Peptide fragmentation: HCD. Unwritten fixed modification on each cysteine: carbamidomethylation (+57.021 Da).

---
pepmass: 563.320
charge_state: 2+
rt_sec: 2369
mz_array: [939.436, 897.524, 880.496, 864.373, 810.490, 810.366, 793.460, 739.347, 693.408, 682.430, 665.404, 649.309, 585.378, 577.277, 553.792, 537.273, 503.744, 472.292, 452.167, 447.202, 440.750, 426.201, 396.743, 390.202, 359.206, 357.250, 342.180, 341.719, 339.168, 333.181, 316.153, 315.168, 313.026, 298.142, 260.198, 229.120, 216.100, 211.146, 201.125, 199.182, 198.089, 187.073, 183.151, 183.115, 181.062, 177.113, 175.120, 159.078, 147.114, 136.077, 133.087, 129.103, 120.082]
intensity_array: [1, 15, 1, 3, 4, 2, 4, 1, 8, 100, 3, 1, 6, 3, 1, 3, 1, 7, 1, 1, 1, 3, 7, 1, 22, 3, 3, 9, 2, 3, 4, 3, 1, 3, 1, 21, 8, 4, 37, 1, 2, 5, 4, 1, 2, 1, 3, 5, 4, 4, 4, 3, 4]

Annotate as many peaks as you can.
| m/z | ion |
|---|---|
| 175.12 | y1 |
| 359.21 | y3 |
| 472.29 | y4 |
| 585.38 | y5 |
| 682.43 | y6 |
| 341.72 | y6^2+ |
| 810.49 | y7 |
| 897.52 | y8 |
| 229.12 | b2 |
| 316.15 | b3 |
| 342.18 | y3-NH3 |
| 665.40 | y6-NH3 |
| 793.46 | y7-NH3 |
| 396.74 | y7-H2O^2+ |
| 880.50 | y8-NH3 |
| 440.75 | y8-NH3^2+ |
| 298.14 | b3-H2O |
| 426.20 | b4-H2O |
| 201.13 | a2 |
| 183.15 | internal PL-CO |
| 198.09 | internal SQ-H2O |
| 211.15 | internal PL |
| 216.10 | internal SQ |

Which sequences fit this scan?
1. DLSQPLLPSR 0.99